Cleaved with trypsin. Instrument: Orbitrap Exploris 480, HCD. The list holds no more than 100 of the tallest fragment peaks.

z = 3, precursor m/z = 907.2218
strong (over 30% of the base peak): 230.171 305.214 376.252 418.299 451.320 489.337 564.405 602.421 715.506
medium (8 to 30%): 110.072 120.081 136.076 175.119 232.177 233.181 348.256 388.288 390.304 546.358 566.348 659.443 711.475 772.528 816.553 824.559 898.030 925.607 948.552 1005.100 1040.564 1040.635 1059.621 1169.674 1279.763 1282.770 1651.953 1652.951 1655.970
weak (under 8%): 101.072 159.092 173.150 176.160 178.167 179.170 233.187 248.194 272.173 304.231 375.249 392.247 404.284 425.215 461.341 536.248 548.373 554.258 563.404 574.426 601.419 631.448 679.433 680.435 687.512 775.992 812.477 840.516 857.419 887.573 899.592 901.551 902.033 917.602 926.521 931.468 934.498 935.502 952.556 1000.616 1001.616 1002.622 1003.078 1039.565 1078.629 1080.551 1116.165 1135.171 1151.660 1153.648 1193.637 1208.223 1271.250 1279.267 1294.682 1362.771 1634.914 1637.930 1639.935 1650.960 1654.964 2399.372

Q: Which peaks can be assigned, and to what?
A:
| m/z | ion |
|---|---|
| 451.320 | y1 +K[TMTpro] |
| 564.405 | y2 +L |
| 711.475 | y3 +F |
| 824.559 | y4 +L |
| 925.607 | y5 +T |
| 1040.635 | y6 +D |
| 1169.674 | y7 +E |
| 902.033 | y10^2 +SNK[TMTpro] |
| 952.556 | y11^2 +T |
| 1003.078 | y12^2 +T |
| 1059.621 | y13^2 +L |
| 1116.165 | y14^2 +L |
| 376.252 | b1 +[TMTpro]-A |
| 489.337 | b2 +L |
| 602.421 | b3 +L |
| 715.506 | b4 +L |
| 816.553 | b5 +T |
| 917.602 | b6 +T |
| 775.992 | b9^2 +SNK[TMTpro] |
| 840.516 | b10^2 +E |
| 898.030 | b11^2 +D |
| 948.552 | b12^2 +T |
| 1005.100 | b13^2 +L |
| 1078.629 | b14^2 +F |
| 1135.171 | b15^2 +L |
| 1151.660 | y7-H2O |
| 899.592 | b6-H2O |
| 348.256 | a1 |
| 461.341 | a2 |
| 574.426 | a3 |
| 687.512 | a4 |
| 901.551 | precursor-NH3^3 |
| 120.081 | imm. F |
| 305.214 | cleaved tag |

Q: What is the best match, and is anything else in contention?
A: [TMTpro]-ALLLTTSNK[TMTpro]EDTLFLK[TMTpro], secure

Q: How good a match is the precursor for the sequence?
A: Error +3.0 ppm vs. calculated m/z 907.2190.